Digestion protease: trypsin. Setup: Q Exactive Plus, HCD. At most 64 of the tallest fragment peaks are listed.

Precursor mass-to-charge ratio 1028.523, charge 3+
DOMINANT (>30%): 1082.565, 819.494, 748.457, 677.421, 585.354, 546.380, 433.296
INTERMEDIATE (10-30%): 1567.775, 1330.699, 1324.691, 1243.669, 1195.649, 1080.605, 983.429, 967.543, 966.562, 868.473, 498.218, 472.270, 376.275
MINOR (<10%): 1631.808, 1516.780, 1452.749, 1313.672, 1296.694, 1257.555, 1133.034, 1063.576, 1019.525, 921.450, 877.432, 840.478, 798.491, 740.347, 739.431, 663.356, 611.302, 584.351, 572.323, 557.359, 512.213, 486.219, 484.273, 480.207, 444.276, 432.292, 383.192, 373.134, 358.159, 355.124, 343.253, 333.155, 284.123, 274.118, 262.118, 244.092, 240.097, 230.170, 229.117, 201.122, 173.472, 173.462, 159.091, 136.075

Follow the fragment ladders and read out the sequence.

The precursor appears at m/z 1028.523 with charge 3+; its neutral mass is 3082.547 Da.

With water plus a proton (19.018) as the starting point, the y ladder from the C-terminus reads:
y1 376.275: +357.257 = K(+229.16)
y2 433.296: +57.021 = G
y3 546.380: +113.084 = L/I
y4 677.421: +131.041 = M
y5 748.457: +71.036 = A
y6 819.494: +71.037 = A
y7 966.562: +147.068 = F
y8 1080.605: +114.043 = N
y9 1243.669: +163.064 = Y
y10 1330.699: +87.030 = S
y11 1516.780: +186.081 = W
y12 1631.808: +115.028 = D
The gap from the last y ion to the whole peptide (MH+) is 1451.75, which corresponds to an unresolved gap

b series | from N-terminus | start H+ (1.007):
b ion 472.270: +471.263 = a mass that would fit N + Q, after taking off the terminal +229.16
b ion 585.354: +113.084 = L/I
b ion 739.431: +154.077 = a mass that would fit G + P
b ion 868.473: +129.042 = E
b ion 967.543: +99.070 = V
b ion 1082.565: +115.022 = D
b ion 1195.649: +113.084 = L/I
b ion 1324.691: +129.042 = E
b ion 1452.749: +128.058 = Q
b ion 1567.775: +115.026 = D

Result: [471.263]L[154.077]EVDLEQDWSYNFAAMLGK[TMT6plex], incomplete where a mass is shown. Each L may be isoleucine.

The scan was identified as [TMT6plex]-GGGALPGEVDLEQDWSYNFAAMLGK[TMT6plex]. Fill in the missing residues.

471.263: [TMT6plex]-GGGA, 471.264 by calculation
154.077: PG, 154.074 by calculation
Its calculated mass is 3082.548 Da, and the precursor gives 3082.547.

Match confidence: confident
Annotated peaks:
- y1+, 376.275
- y2+, 433.296
- y3+, 546.380
- y4+, 677.421
- y5+, 748.457
- y6+, 819.494
- y7+, 966.562
- y8+, 1080.605
- y9+, 1243.669
- y10+, 1330.699
- y11+, 1516.780
- y12+, 1631.808
- b4+, 472.270
- b5+, 585.354
- b7+, 739.431
- b8+, 868.473
- b9+, 967.543
- b10+, 1082.565
- b11+, 1195.649
- b12+, 1324.691
- b13+, 1452.749
- b14+, 1567.775
- y8-NH3+, 1063.576
- y10-NH3+, 1313.672
- a4+, 444.276
- a5+, 557.359
- a8+, 840.478
- a12+, 1296.694
- int. EV-CO, 201.122
- int. EV, 229.117
- int. QD, 244.092
- int. NF, 262.118
- int. WS, 274.118
- int. PGE, 284.123
- int. NFA, 333.155
- int. EQD-H2O, 355.124
- int. DLE, 358.159
- int. EQD, 373.134
- int. PGEV, 383.192
- int. DLEQ, 486.219
- int. PGEVD, 498.218
- int. SYNF, 512.213
- int. PGEVDL, 611.302
- imm. Y, 136.075
- imm. W, 159.091
- whole tag, 230.170